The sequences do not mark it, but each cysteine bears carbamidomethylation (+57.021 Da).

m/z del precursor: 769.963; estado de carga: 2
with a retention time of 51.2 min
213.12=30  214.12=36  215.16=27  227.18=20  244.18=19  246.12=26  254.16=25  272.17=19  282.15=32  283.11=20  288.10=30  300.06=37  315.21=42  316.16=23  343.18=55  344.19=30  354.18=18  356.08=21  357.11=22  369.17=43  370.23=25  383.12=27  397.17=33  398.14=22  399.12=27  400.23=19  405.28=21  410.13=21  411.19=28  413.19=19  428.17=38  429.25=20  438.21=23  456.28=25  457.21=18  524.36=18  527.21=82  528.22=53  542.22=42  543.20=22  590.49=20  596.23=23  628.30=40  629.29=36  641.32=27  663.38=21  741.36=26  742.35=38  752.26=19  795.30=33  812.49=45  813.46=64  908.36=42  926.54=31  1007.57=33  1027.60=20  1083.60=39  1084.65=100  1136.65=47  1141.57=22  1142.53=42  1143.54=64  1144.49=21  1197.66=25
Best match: GVGEIGTIAITPAIVK [99%]
Monoisotopic mass: 1537.9079 Da | Explained intensity: 25% | Bond coverage: 8 of 15 | Precursor neutral mass: 1537.911 Da | Residues whose order the peaks leave open: G1-G3, G6-I8, P12-I14, V15-K16
Fragment annotation: 527.21 [y5+] | 343.18 [b4+] | 812.49 [y8+] | 542.22 [y11++] | 628.30 [y6+] | 1083.60 [y11+] | 214.12 [b3+] | 741.36 [y7+] | 246.12 [y2+] | 456.28 [b5+] | 438.21 [b5-H2O+] | 596.23 [b7-H2O+] | 663.38 [y13++] | 413.19 [y4-NH3+]

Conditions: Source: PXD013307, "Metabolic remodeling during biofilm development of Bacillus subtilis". Species sampled: Bacillus subtilis subsp. subtilis NCIB 3610 = ATCC 6051 = DSM 10. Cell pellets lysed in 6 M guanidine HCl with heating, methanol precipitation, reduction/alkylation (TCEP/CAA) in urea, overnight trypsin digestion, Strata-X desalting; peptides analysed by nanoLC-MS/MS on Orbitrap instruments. Conditions of this sample: strain: NCIB 3610; material: pellicle biofilm cells; time: 32 h. The protease here was trypsin. The peptide ions were fragmented by HCD. Fragment tolerance: 0.5 m/z.